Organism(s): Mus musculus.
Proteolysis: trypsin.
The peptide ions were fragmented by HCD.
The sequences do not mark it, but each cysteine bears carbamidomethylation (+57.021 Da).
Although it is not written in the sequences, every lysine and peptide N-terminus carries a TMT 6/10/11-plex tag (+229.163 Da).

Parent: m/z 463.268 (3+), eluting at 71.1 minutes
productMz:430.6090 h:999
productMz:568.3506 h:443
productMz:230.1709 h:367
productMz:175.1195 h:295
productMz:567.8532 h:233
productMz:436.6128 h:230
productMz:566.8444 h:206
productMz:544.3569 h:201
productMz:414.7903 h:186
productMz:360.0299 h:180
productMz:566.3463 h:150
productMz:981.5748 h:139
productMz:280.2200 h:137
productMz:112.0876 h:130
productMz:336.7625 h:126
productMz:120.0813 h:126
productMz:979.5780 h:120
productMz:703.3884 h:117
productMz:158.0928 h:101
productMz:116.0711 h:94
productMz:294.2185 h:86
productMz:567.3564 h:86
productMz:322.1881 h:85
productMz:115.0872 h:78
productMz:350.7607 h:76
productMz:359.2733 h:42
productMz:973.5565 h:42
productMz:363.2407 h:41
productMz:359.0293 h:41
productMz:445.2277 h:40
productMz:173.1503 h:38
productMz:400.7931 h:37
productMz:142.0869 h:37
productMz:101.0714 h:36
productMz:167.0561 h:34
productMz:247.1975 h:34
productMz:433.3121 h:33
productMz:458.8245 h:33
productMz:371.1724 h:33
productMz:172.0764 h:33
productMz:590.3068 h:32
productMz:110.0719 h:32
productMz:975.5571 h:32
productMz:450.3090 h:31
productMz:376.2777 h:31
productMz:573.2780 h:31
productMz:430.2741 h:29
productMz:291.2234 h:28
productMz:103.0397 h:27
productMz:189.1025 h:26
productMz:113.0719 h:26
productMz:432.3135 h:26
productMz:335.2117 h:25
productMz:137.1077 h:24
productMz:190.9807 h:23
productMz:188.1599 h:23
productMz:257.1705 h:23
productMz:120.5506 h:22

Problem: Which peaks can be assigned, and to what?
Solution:
* 175.12 = y1
* 322.19 = y2
* 294.22 = b1^2
* 414.79 = b4^2
* 450.31 = b5^2
* 158.09 = y1-17
* 703.39 = y7-98
* 430.61 = prec-98^3
* 112.09 = Imm-R-17
* 120.08 = Imm-F
* 230.17 = intact tag

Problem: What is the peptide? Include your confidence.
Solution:
1. KAGLAS(ph)FR	0.99

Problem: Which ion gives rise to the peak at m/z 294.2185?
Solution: What appears at m/z 294.2185 is b1^2, namely the first residue (K), charge 2+.

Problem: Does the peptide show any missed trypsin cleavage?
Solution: No cut occurred after K1, so the count is 1.

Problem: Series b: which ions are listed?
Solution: b1, b4 and b5.